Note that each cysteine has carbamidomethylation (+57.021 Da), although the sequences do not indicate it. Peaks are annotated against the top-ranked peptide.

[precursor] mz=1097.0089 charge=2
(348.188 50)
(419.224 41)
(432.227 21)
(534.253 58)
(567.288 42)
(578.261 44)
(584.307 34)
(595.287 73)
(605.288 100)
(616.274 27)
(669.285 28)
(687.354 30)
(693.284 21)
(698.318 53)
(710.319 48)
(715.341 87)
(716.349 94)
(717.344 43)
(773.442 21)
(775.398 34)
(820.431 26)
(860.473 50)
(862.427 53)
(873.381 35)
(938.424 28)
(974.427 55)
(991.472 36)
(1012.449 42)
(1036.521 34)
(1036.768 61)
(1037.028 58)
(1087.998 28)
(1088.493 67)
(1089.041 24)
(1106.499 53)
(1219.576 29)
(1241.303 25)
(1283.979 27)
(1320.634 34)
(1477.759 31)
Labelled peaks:
348.19,y3
419.22,y4
432.23,b4
534.25,y5
578.26,b5-NH3
595.29,b5
605.29,y6
693.28,b6-NH3
710.32,b6
775.40,y8
862.43,y9
873.38,b7
938.42,y17(2+)
974.43,b8
991.47,y10
1088.00,precursor-H2O(2+)
1088.49,precursor-NH3(2+)
1106.50,y11
1219.58,y12
1320.63,y13
Top candidate: GLFNYDYTLDESGIADASNK - 99%
PTMs: none | Intensity explained: 52% | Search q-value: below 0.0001 | Observed mass: 2192.003 Da | Residues the ladder does not order: G1-F3, G13-I14, S18-K20

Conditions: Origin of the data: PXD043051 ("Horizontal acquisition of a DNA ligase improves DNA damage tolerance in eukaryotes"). Material from Adineta vaga was analysed. Sample details: material: whole animal soluble protein extract. The peptides come from proteins digested with trypsin. Instrument: timsTOF Pro.